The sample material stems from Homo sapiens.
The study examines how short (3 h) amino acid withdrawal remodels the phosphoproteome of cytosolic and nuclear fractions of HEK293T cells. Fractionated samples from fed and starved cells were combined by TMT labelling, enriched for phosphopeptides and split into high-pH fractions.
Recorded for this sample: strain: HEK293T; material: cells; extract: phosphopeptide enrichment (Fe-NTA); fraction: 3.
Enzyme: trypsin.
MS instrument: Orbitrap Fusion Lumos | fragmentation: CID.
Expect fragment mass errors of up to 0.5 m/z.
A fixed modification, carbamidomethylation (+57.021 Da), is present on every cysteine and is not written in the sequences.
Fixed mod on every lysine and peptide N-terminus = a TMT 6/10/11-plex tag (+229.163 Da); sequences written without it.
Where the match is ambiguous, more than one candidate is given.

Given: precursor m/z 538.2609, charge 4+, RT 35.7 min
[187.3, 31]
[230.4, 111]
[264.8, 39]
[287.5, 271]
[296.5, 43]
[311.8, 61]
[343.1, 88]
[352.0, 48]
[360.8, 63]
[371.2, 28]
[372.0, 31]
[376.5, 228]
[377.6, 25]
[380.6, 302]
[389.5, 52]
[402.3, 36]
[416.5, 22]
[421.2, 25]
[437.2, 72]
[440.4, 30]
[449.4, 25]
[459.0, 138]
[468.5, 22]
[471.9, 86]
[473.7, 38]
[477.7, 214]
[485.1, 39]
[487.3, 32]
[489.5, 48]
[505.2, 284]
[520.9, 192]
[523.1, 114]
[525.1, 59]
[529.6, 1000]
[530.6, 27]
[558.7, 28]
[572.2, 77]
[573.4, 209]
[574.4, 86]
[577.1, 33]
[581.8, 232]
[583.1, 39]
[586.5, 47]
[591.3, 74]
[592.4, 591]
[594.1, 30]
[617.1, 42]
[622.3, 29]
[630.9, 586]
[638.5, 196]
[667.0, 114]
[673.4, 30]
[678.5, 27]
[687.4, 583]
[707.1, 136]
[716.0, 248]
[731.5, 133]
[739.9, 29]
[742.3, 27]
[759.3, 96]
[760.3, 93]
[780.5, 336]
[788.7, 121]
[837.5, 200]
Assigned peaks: y1 (376.5), y1+i (377.6), y3-H2O (573.4), y3-H2O+i (574.4), y3 (591.3), b8(2+) (630.9), b9-H3PO4(2+) (638.5), b10-H3PO4(2+) (667.0), b9(2+) (687.4), b10(2+) (716.0), b11-H3PO4(2+) (731.5), b11(2+) (780.5), b12-H3PO4(2+) (788.7), b12(2+) (837.5)
Call: SRS[Phospho]PES[Phospho]QVIGENTK (low, 50%) / S[Phospho]RS[Phospho]PESQVIGENTK (very low, 35%) / S[Phospho]RSPES[Phospho]QVIGENTK (very low, 10%)
The fragments leave the site open.
Precursor neutral mass: 2149.014 Da